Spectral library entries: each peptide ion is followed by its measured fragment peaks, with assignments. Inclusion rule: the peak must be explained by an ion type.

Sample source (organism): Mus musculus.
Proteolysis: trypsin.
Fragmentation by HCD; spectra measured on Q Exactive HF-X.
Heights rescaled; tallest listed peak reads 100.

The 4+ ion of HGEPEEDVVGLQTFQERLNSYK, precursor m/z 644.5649
(199.1072) 12 y3++
(324.1306) 20 b3
(397.6510) 9 b7++
(511.2581) 14 y4
(550.2247) 24 b5
(561.2746) 26 int FQER
(679.2628) 10 b6
(698.8431) 14 y11-NH3++
(707.3624) 37 y11++
(763.9034) 20 y12++
(783.8939) 13 y13-NH3++
(792.4127) 100 y13++
(794.2936) 93 b7
(841.9352) 71 y14++
(893.3604) 56 b8
(1037.5215) 11 y8
(1285.6394) 13 y10
Confidence: 99%

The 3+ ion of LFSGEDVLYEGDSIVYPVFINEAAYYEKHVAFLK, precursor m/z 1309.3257
(389.1303) 23 int SGED
(407.2638) 12 y3
(478.3022) 17 y4
(631.2718) 12 b6-H2O
(649.2744) 21 b6
(714.4199) 12 y6
(720.3550) 15 a7
(730.3361) 18 b7-H2O
(748.3470) 34 b7
(843.4178) 12 b8-H2O
(861.4334) 25 b8
(972.0040) 16 y16++
(1024.4993) 13 b9
(1070.0643) 59 y18++
(1134.6346) 19 y9
(1151.6024) 47 y19++
(1153.5444) 13 b10
(1201.1445) 16 y20++
(1201.6379) 29 y20++ M+1
(1297.7059) 23 y10
(1368.7487) 21 y11
(1387.2383) 22 y24++
(1439.7568) 23 y12
(1451.7223) 10 y25++
(1452.2157) 28 y25++ M+1
(1533.2474) 18 y26++
(1533.7416) 43 y26++ M+1
(1568.7908) 10 y13
(1569.7981) 11 y13 M+1
(1589.7893) 16 y27++
(1682.8676) 36 y14
(1795.9531) 21 y15
(1943.0040) 23 y16
(2139.0857) 100 y18
(2302.1453) 24 y19
(2303.1416) 41 y19 M+1
(2401.2239) 13 y20
Confidence: 99%

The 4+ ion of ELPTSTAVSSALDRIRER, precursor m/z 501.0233
(171.1122) 40 int AV
(175.1194) 35 y1
(181.0964) 11 int PT-H2O
(199.1080) 24 int PT
(215.1390) 100 a2
(243.1339) 15 b2
(272.1602) 21 int TAV
(365.2267) 16 y5++
(440.4923) 65 y16++++
(440.7421) 59 y16++++ M+1
(491.9446) 10 y13+++
(492.2780) 19 y13+++ M+1
(520.9573) 33 y14+++
(554.6360) 41 y15+++
(558.3099) 22 y9++
(586.9839) 42 y16+++
(592.8257) 29 y10-H2O++
(601.8308) 46 y10++
(642.3596) 15 y11-H2O++
(651.3651) 23 y11++
(677.8817) 18 y12-H2O++
(686.8848) 38 y12++
(737.4100) 35 y13++
(771.9139) 28 y14-H2O++
(780.9234) 58 y14++
(822.4408) 21 y15-H2O++
(822.9320) 14 y15-NH3++
(831.4415) 22 y15++
(831.9448) 31 y15++ M+1
Confidence: 99%